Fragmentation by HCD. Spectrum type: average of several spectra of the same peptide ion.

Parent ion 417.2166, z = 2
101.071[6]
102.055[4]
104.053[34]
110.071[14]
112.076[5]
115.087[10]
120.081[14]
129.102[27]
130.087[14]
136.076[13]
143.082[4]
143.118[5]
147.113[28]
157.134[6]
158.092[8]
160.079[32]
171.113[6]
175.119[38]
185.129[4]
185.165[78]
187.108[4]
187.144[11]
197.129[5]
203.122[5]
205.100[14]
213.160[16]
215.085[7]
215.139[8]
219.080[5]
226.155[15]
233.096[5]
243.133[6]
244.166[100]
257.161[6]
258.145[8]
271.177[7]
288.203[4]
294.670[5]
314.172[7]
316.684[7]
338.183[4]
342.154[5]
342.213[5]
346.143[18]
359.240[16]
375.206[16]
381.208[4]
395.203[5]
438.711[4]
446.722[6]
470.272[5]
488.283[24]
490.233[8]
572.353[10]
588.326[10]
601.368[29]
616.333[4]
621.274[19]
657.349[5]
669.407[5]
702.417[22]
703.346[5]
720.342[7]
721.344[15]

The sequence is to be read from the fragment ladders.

Taking the precursor at m/z 417.2166 with its charge of 2+, we get a neutral mass of 832.419 Da.

y ladder from the C-terminus, baseline water + proton = 19.018:
y1 147.113: +128.095 = K
y2 244.166: +97.053 = P
y3 375.206: +131.040 = M
y4 490.233: +115.027 = D
y5 621.274: +131.041 = M
y6 720.342: +99.068 = V
What is left from the last y ion to MH+: 113.08 = L/I

The peptide assignment is LVMDMPK, for which the calculated mass is 832.419 Da. These steps cannot tell L from I.

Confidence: 99%
Matched peaks: 104.05 is immonium M; 129.10 is y1-18; 130.09 is y1-17; 147.11 is y1; 185.17 is a2; 213.16 is b2; 226.16 is y2-18; 244.17 is y2; 346.14 is internal VMD; 375.21 is y3; 490.23 is y4; 621.27 is y5; 720.34 is y6